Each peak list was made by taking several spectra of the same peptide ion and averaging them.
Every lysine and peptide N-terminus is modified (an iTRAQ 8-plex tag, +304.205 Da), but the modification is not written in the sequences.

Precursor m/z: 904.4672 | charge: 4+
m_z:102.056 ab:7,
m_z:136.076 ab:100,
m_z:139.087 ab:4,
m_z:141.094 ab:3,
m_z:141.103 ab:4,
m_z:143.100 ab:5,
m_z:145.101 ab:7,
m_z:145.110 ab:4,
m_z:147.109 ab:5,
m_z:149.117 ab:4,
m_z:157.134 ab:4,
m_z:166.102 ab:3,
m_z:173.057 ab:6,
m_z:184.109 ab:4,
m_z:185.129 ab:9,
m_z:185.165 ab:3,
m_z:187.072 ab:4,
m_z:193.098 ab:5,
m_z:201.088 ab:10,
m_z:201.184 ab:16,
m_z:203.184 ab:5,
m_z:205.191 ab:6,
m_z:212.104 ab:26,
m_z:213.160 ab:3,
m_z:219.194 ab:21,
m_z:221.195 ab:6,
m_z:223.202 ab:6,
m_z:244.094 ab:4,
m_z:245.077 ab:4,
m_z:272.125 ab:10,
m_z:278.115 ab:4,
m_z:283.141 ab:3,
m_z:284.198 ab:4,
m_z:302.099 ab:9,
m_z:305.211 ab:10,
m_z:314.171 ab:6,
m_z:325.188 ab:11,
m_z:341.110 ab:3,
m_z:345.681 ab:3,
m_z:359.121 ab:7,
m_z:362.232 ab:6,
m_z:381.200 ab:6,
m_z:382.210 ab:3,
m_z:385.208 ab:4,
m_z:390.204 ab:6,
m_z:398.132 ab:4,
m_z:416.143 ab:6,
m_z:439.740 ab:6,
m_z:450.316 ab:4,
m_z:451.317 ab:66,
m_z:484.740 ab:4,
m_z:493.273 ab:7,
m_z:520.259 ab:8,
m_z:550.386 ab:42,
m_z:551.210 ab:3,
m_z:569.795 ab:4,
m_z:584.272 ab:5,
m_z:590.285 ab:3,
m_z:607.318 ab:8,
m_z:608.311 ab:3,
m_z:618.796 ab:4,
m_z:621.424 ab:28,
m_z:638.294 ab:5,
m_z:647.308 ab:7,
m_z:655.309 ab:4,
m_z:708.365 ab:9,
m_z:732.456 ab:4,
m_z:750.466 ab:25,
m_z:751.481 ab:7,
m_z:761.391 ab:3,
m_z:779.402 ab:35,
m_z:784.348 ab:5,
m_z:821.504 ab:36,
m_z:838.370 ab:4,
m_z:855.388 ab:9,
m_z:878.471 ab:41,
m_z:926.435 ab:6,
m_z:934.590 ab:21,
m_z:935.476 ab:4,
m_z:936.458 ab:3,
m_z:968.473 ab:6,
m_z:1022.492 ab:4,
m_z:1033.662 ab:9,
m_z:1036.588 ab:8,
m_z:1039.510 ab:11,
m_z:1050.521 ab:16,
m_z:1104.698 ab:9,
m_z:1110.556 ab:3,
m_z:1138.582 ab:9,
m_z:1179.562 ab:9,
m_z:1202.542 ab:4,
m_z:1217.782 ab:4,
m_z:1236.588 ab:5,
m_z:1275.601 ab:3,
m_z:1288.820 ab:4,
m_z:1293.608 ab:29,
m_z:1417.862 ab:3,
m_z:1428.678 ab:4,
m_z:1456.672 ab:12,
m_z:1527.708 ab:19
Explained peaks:
mz,ion
136.08,immonium Y
451.32,y1
550.39,y2
878.47,b6
821.50,y5
779.40,b5
1293.61,b11
621.42,y3
750.47,y4
934.59,y6
1527.71,b13
1050.52,b8
1456.67,b12
272.13,int VGD
201.09,int AE
305.21,intact tag
1104.70,y8
708.37,b4
1033.66,y7
185.13,int AL
302.10,int GDE
1179.56,b9
607.32,b3
751.48,y4 iso1
102.06,immonium E
493.27,b2
359.12,int GDEG
173.06,int GD
314.17,int EAL
362.23,b1
1236.59,b10
187.07,int EG
1217.78,y9
1428.68,a12
157.13,int AL-CO
284.20,int LAV
278.12,int GGY
385.21,int AEAL
245.08,int DE
244.09,int EGG
732.46,y4-H2O
1288.82,y10
608.31,b3 iso1
1417.86,y11
185.17,int VI-CO
1275.60,b11-H2O
590.29,b3-NH3
761.39,b5-H2O
213.16,int VI
Ranked matches:
* GMNTAVGDEGGYAP[+15.9949]NLGSN[+0.9840]AEALAVIAEAVK - 0.99
Modified residues: oxidation on P14 and deamidation on N19; Cleavages seen: 23 of 30; Protein: Enolase (eno, P0A6P9); Location: 201-231; Order taken from the database: G7-D8, P14-A20

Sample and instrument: This sample is of Escherichia coli origin. The data were collected using HCD fragmentation.